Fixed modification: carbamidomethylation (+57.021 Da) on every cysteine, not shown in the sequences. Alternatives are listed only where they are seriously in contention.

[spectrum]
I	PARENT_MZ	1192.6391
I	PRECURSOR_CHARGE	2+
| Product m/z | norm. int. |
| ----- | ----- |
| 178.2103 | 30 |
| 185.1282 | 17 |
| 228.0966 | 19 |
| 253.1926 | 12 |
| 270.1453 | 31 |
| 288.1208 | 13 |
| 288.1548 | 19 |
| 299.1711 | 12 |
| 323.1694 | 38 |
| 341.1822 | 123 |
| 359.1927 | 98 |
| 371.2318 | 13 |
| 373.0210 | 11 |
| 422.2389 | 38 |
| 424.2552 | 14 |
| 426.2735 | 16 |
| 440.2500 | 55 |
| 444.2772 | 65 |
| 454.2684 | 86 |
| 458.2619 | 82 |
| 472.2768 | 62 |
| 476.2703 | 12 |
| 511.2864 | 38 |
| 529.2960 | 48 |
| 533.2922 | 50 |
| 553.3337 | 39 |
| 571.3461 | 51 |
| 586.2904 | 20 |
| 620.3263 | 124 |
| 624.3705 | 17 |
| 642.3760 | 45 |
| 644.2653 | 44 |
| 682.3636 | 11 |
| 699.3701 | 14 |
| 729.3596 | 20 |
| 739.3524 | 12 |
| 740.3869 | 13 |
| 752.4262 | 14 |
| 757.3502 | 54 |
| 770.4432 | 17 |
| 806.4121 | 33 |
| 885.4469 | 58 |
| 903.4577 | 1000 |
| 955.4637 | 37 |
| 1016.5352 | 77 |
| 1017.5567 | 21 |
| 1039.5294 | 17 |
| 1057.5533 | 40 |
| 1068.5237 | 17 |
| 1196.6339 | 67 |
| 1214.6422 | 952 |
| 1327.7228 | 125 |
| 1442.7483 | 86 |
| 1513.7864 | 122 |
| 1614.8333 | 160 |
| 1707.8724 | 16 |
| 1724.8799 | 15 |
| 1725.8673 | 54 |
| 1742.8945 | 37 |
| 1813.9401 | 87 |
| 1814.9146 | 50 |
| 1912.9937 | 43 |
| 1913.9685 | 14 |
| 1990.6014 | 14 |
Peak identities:
903.4577,y8
1214.6422,y11
1614.8333,y15
1327.7228,y12
620.3263,y6
341.1822,b4-H2O
1513.7864,y14
359.1927,b4
1813.9401,y17
1442.7483,y13
454.2684,b5-H2O
458.2619,y4-H2O
1016.5352,y9
1196.6339,y11-H2O
472.2768,b5
885.4469,y8-H2O
1725.8673,y16-NH3
571.3461,b6
533.2922,y5
642.3760,b7
644.2653,internal PWSGSE
1912.9937,y18
1057.5533,b11
553.3337,b6-H2O
1742.8945,y16
806.4121,y7
270.1453,internal SSI-H2O
288.1548,internal SSI
770.4432,b8
185.1282,b2
624.3705,b7-H2O
1039.5294,b11-H2O
1724.8799,y16-H2O
752.4262,b8-H2O
288.1208,internal TAD
371.2318,y3-H2O
476.2703,y4
299.1711,internal VAQ
Sequence: IASSIVAQTADIPTLPWSGSELK
Match probability: 99%
Modifications: none
Monoisotopic mass: 2383.2635 Da
Error: +0.1 ppm
Backbone bonds with an ion: 16 of 22
Residues whose order the peaks leave open: I1-A2, P13-T14, S20-K23

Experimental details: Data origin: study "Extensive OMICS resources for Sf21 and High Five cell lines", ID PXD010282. Species listed for the study: Spodoptera frugiperda and Trichoplusia ni. Cell pellets lysed by sonication in RapiGest, reduced/alkylated, TCA precipitated, LysC/trypsin digested, HLB desalted, offline high-pH RP fractionation into 10 pooled fractions; nanoLC-MS/MS DDA HCD on Orbitrap Fusion Lumos. The sample: strain: High Five; material: cells; extract: tryptic peptides, high pH reversed-phase prefractionated; method: MaxQuant Andromeda peak list, HCD FTMS. Peptides were produced with trypsin as the protease. Note that fragments of known charge are reported as if singly charged.